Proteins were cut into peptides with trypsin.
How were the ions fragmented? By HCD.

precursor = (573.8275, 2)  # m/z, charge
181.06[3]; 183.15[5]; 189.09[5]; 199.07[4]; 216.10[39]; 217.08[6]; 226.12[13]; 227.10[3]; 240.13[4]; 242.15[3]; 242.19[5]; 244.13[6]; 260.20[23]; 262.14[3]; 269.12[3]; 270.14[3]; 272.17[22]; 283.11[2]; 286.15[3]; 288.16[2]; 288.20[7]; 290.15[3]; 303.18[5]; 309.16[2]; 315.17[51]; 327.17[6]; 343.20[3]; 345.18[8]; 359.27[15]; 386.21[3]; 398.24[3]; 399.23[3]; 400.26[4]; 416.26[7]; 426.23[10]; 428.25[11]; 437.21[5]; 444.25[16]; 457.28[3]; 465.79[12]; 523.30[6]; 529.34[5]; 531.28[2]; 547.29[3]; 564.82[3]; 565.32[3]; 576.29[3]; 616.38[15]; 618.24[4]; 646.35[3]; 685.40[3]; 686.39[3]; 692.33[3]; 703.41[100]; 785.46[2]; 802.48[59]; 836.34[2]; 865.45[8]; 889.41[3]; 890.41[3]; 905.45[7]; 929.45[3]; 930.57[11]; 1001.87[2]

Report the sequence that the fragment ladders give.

In neutral form, the 2+ precursor at m/z 573.8275 has a mass of 1145.640 Da.

For the y series, read from the C-terminus and start from water plus a proton (19.018):
y2 303.18: +284.16 = a gap that could be Q + R
y3 416.26: +113.08 = L/I
y4 529.34: +113.08 = L/I
y5 616.38: +87.04 = S
y6 703.41: +87.03 = S
y7 802.48: +99.07 = V
y8 930.57: +128.09 = K
The last y ion falls 216.08 short of MH+, which corresponds to a gap that could be C + L/I, or D + T, or E + S

b-ion ladder, read starting at the N-terminus, from a single proton (1.007):
b2 217.08: +216.07 = a gap that could be D + T, or E + S
b3 345.18: +128.10 = K
b4 444.25: +99.07 = V
b5 531.28: +87.03 = S

From these steps alone: [216.07]KVSSLL[284.16]. L is written for L/I.

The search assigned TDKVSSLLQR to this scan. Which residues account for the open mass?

TD accounts for the 216.07 gap (calc. 216.075).
QR accounts for the 284.16 gap (calc. 284.160).
The peptide's calculated mass is 1145.640 Da.

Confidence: 99%
Peak annotations: 189.09 [a2], 199.07 [b2-18], 217.08 [b2], 242.15 [LQ internal], 244.13 [DK internal], 270.14 [SSL-18 internal], 286.15 [y2-17], 288.16 [SSL internal], 303.18 [y2], 327.17 [b3-18], 343.20 [DKV internal], 345.18 [b3], 399.23 [y3-17], 416.26 [y3], 426.23 [b4-18], 444.25 [b4], 457.28 [y8-17^2], 465.79 [y8^2], 523.30 [y9^2], 529.34 [y4], 531.28 [b5], 564.82 [precursor-18^2], 565.32 [precursor-17^2], 616.38 [y5], 685.40 [y6-18], 686.39 [y6-17], 703.41 [y6], 802.48 [y7], 930.57 [y8]